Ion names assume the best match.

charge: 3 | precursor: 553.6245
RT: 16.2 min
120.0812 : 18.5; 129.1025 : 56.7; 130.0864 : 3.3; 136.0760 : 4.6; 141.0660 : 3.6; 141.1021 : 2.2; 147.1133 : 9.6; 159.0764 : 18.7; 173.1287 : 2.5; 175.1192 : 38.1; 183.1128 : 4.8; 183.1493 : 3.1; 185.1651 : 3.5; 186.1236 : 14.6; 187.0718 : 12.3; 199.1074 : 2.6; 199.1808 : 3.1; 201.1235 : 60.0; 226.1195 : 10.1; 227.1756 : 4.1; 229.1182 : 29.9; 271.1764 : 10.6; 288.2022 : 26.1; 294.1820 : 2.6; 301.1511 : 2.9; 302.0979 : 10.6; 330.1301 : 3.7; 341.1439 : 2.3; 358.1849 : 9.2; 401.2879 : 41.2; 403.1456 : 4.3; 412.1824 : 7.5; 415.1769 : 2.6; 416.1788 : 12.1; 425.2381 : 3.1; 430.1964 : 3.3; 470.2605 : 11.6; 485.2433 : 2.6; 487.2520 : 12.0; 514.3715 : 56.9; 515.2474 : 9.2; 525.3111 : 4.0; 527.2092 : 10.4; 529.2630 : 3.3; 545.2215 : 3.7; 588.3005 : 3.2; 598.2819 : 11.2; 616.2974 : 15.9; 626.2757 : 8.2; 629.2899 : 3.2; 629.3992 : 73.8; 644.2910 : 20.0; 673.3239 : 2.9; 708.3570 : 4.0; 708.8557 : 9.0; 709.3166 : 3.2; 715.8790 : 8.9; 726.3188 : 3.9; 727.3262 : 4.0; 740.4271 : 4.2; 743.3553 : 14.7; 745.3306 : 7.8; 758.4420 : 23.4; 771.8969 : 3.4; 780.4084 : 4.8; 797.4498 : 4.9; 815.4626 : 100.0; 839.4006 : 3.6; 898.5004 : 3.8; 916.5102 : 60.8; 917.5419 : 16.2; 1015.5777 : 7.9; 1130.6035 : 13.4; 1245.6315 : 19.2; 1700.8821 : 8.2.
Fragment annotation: {"y7": 815.46, "y5": 629.40, "y8": 916.51, "a2": 201.12, "y4": 514.37, "y3": 401.29, "y1": 175.12, "b2": 229.12, "y2": 288.20, "y6": 758.44, "b6": 644.29, "y11": 1245.63, "int(TG)": 159.08, "a6": 616.30, "b7": 743.36, "int(GK)": 186.12, "y10": 1130.60, "int(EG)": 187.07, "int(GKDD)": 416.18, "y2-NH3": 271.18, "int(GED)": 302.10, "y13^2": 715.88, "b6-H2O": 626.28, "y9": 1015.58, "y7-H2O": 797.45, "int(TGED)": 403.15, "y6-H2O": 740.43, "int(LI)": 227.18, "y8-H2O": 898.50, "int(DDV)": 330.13, "int(TG-H2O)": 141.07, "b5": 529.26, "int(EGKD)": 430.20, "int(LI-CO)": 199.18, "int(GKD)": 301.15, "b4-NH3^2": 199.11}
Leading candidate: VEGKDDVTGEDLIIR 99%
Modifications: none
Elemental formula: C70H119N19O27
Monoisotopic mass: 1657.8523 Da
Precursor error: -0.4 ppm
Explained intensity: 72%
Bonds covered: 12 of 14
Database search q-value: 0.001
Neutral mass: 1657.852 Da
Stretches of unproven order: V1-E2, G3-K4

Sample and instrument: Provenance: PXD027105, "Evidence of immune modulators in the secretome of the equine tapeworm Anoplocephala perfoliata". The sample: organism: Anoplocephala perfoliata; material: excretory-secretory products (culture supernatant of adult worms); medium: supplemented DMEM; time: 5 h in vitro maintenance. The digest was prepared with trypsin. The peptides were measured on Q Exactive HF.